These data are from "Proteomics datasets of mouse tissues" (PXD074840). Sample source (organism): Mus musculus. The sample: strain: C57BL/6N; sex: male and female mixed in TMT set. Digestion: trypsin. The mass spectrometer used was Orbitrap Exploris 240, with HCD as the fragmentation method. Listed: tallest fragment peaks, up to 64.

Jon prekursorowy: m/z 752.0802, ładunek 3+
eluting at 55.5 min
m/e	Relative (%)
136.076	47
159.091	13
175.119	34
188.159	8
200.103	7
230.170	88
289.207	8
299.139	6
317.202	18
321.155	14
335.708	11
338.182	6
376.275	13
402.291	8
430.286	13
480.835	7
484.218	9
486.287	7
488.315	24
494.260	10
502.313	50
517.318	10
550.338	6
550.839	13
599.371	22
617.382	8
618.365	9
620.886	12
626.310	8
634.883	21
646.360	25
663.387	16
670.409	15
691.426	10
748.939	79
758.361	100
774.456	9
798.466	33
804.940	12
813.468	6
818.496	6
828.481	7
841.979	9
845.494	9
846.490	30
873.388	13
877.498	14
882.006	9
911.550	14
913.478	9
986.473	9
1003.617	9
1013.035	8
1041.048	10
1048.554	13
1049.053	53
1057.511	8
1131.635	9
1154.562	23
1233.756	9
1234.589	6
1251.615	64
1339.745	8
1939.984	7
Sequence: [TMT6plex]-SLSEK[TMT6plex]PPAIDWAYYR - very high
Mods: a TMT 6/10/11-plex tag on the N-terminus and a TMT 6/10/11-plex tag on K5; Elemental formula: C100[13C]8H162N22[15N]2O28; Monoisotopic mass: 2253.2199 Da; Mass error: -0.5 ppm; Bonds covered: 14 of 14; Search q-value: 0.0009; Measured neutral mass: 2253.219 Da; Cleavage: one end was not made by the enzyme; Stretches of unproven order: none
Fragment annotation: 136.076 -> imm Y; 159.091 -> imm W; 175.119 -> y1; 230.170 -> whole tag; 289.207 -> a1; 317.202 -> b1; 321.155 -> y2-17; 338.182 -> y2; 402.291 -> a2; 430.286 -> b2; 484.218 -> y3-17; 494.260 -> int. PPAID; 502.313 -> b5^2+; 517.318 -> b3; 550.839 -> b6^2+; 599.371 -> b7^2+; 618.365 -> a4; 626.310 -> y10^2+; 634.883 -> b8^2+; 646.360 -> b4; 691.426 -> b9^2+; 748.939 -> b10^2+; 758.361 -> y5; 804.940 -> y11^2+; 841.979 -> b11^2+; 873.388 -> y6; 877.498 -> b12^2+; 986.473 -> y7; 1003.617 -> b5; 1057.511 -> y8; 1154.562 -> y9; 1234.589 -> y10-17; 1251.615 -> y10